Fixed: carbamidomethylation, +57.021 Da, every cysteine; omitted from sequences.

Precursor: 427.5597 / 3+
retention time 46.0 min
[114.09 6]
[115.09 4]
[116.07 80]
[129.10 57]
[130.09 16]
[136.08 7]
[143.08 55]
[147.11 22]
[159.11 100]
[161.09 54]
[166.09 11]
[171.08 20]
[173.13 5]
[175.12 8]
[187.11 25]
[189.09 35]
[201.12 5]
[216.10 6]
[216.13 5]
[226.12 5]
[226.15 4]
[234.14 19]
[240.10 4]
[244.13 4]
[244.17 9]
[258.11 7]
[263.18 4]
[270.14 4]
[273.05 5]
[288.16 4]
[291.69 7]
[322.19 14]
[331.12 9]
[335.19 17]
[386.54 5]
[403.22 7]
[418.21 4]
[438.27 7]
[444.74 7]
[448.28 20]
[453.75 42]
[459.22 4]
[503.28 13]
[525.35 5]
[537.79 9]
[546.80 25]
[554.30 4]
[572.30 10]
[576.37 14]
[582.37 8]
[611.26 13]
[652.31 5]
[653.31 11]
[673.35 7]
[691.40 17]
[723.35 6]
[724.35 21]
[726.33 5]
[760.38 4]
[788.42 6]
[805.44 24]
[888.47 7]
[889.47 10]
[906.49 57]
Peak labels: 147.11 y(1) +K, 234.14 y(2) +S, 335.19 y(3) +T, 448.28 y(4) +L, 576.37 y(5) +K, 691.40 y(6) +D, 805.44 y(7) +N, 403.22 y(7)++, 906.49 y(8) +T, 453.75 y(8)++, 503.28 y(9)++ +V, 546.80 y(10)++ +S, 189.09 b(2) +ST, 129.10 y(1)-H2O, 130.09 y(1)-NH3, 216.13 y(2)-H2O, 788.42 y(7)-NH3, 888.47 y(8)-H2O, 889.47 y(8)-NH3, 444.74 y(8)-H2O++, 537.79 y(10)-H2O++, 171.08 b(2)-H2O, 258.11 b(3)-H2O, 161.09 a(2), 159.11 int SV-CO, 173.13 int VT-CO, 187.11 int SV, 201.12 int VT, 216.10 int TN, 244.13 int DK, 270.14 int TSV-H2O, 288.16 int TSV, 331.12 int TND, 459.22 int TNDK
Peptide: STSVTNDKLTSK 0.99
Modified residues: none
Molecular formula: C52H93N15O22
Share of listed intensity explained: 66%
Source protein: Sp110 nuclear body protein (SP110, Q9HB58)
Position in protein: 192-203

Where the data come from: The sample originates from Homo sapiens. The digest was prepared with trypsin. Fragmentation | HCD.